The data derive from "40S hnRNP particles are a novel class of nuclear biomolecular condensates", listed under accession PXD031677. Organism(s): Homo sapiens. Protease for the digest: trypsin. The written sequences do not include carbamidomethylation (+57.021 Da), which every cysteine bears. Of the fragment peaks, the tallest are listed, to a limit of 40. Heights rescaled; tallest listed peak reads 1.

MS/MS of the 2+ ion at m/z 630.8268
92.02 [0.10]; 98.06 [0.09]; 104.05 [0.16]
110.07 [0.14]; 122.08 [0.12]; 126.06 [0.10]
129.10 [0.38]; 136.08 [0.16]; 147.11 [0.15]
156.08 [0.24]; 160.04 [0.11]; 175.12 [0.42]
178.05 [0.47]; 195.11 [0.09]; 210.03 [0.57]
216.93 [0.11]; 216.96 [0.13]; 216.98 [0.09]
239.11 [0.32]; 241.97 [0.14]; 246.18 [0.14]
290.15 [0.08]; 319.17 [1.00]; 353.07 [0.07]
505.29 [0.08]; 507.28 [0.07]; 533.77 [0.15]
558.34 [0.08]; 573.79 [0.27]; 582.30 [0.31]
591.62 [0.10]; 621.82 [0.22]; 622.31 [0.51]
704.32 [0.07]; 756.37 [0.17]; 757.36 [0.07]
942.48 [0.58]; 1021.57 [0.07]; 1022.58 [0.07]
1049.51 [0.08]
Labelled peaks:
| m/z | ion |
|---|---|
| 175.12 | y1 |
| 319.17 | y3 |
| 756.37 | y7 |
| 533.77 | y10^2+ |
| 582.30 | y11^2+ |
| 195.11 | b2 |
| 505.29 | b5 |
| 942.48 | b9 |
| 1049.51 | y10-NH3 |
| 573.79 | y11-NH3^2+ |
| 621.82 | precursor-H2O^2+ |
| 622.31 | precursor-NH3^2+ |
Likeliest peptide: PPPGRPQPDSGR [85%]; or anything else [15%]
Mods: none; Formula: C53H85N19O17; Bonds covered: 5 of 11; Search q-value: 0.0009; Protein match: Heterogeneous nuclear ribonucleoprotein A3 (HNRNPA3, P51991); Organism: Homo sapiens